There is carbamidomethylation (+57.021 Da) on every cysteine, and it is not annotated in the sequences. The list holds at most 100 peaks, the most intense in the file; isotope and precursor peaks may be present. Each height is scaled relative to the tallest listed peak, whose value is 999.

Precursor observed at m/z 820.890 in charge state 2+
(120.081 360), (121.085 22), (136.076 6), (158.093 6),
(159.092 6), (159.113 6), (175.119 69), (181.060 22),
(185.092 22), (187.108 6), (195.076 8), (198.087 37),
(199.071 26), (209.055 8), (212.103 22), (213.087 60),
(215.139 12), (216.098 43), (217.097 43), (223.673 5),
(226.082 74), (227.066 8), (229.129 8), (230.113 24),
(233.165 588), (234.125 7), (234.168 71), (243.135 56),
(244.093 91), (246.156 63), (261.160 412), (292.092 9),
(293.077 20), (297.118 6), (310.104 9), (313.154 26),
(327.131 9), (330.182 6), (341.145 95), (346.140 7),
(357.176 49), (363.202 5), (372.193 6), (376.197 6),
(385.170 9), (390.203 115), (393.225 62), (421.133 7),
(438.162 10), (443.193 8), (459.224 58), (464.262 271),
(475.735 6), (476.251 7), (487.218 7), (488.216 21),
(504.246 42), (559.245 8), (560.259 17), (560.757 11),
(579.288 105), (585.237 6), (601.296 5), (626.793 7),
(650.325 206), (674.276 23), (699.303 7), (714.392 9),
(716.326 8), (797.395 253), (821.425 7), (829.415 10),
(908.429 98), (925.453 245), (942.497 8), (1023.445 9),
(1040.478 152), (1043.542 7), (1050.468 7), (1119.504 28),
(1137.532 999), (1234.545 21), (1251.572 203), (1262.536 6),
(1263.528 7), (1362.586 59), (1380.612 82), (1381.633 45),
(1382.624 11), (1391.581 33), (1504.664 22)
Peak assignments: 175.12 -> y1 +R; 246.16 -> y2 +A; 393.23 -> y3 +F; 464.26 -> y4 +A; 579.29 -> y5 +D; 650.33 -> y6 +A; 797.40 -> y7 +F; 925.45 -> y8 +Q; 1040.48 -> y9 +D; 1137.53 -> y10 +P; 1251.57 -> y11 +N; 1380.61 -> y12 +E; 261.16 -> b2 +FL; 390.20 -> b3 +E; 504.25 -> b4 +N; 601.30 -> b5 +P; 716.33 -> b6 +D; 158.09 -> y1-NH3; 229.13 -> y2-NH3; 376.20 -> y3-NH3; 908.43 -> y8-NH3; 1023.45 -> y9-NH3; 560.26 -> y10-H2O 2+; 1234.55 -> y11-NH3; 372.19 -> b3-H2O; 487.22 -> b4-NH3; 699.30 -> b6-NH3; 233.17 -> a2; 476.25 -> a4; 185.09 -> internal-PD-CO; 212.10 -> internal-NP; 213.09 -> internal-PD; 215.14 -> internal-LE-CO; 216.10 -> internal-EN-CO; 226.08 -> internal-EN-H2O; 243.14 -> internal-LE; 244.09 -> internal-EN; 327.13 -> internal-NPD; 341.15 -> internal-ENP; 357.18 -> internal-LEN; 488.22 -> internal-PDQF; 674.28 -> internal-PDQFAD; 120.08 -> imm(F); 121.09 -> imm(F) isotope; 234.17 -> a2 isotope; 560.76 -> y10-H2O 2+ isotope
Assignment: FLENPDQFADAFAR (0.99)
Modified residues: none
Theoretical neutral mass: 1639.7631 Da
Order taken from the database: F1-L2

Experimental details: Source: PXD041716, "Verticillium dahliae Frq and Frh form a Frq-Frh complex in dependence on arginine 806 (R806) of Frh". Sample: Verticillium dahliae JR2. The sample: strain: JR2; material: mycelium; medium: simulated xylem medium; time: 2 days; extract: GFP pull-down eluate. Proteolysis was carried out with trypsin. These spectra were measured on Q Exactive HF. Multiply charged fragments may be listed at their singly charged m/z, since the data were charge-deconvoluted.